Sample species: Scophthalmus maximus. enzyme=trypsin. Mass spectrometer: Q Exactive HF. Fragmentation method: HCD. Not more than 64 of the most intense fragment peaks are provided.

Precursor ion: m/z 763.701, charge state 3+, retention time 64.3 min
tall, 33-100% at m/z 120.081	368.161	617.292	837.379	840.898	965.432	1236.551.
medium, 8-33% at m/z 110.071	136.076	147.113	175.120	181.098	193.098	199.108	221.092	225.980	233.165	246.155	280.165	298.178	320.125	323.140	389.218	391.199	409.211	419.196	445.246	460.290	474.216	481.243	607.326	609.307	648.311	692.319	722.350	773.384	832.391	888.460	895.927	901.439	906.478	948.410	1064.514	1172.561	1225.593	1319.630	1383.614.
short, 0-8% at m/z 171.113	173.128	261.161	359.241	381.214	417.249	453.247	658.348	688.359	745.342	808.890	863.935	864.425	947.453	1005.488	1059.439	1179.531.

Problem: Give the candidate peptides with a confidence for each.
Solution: GYFIQPTVFGDVQDDM(ox)TIAR, secure

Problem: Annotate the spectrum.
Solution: {"y1": 175.120, "y2": 246.155, "y3": 359.241, "y4": 460.290, "y5": 607.326, "y6": 722.350, "y7": 837.379, "y7^2": 419.196, "y8": 965.432, "y9": 1064.514, "y10": 1179.531, "y11": 1236.551, "y12": 1383.614, "y12^2": 692.319, "y15^2": 840.898, "b2": 221.092, "b3": 368.161, "b4": 481.243, "b5": 609.307, "b8": 906.478, "b11": 1225.593, "y6-CH4SO": 658.348, "y7-CH4SO": 773.384, "y8-CH4SO": 901.439, "y8-NH3": 948.410, "y8-H2O^2": 474.216, "y11-CH4SO": 1172.561, "y12-CH4SO": 1319.630, "y15-NH3^2": 832.391, "y16-H2O^2": 895.927, "b8-H2O": 888.460, "a2": 193.098, "a4": 453.247, "internal PT-CO": 171.113, "internal PT-H2O": 181.098, "internal PT": 199.108, "internal FI-CO": 233.165, "internal FI": 261.161, "internal PTV-H2O": 280.165, "internal PTV": 298.178, "internal FGD": 320.125, "internal FIQ": 389.218, "internal PTVF": 445.246, "internal PTVFGD": 617.292, "F immonium": 120.081, "Y immonium": 136.076}

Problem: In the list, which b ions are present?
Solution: b2, b3, b4, b5, b8 and b11.

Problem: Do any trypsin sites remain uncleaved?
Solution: None present.

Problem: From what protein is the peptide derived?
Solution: aldehyde dehydrogenase (NAD(+)) (LOC118302465, A0A8D3ED83), residues 401 to 420 (not unique: other genes encoding it, 1).

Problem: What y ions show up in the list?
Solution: y1, y2, y3, y4, y5, y6, y7, y8, y9, y10, y11, y12 and y15.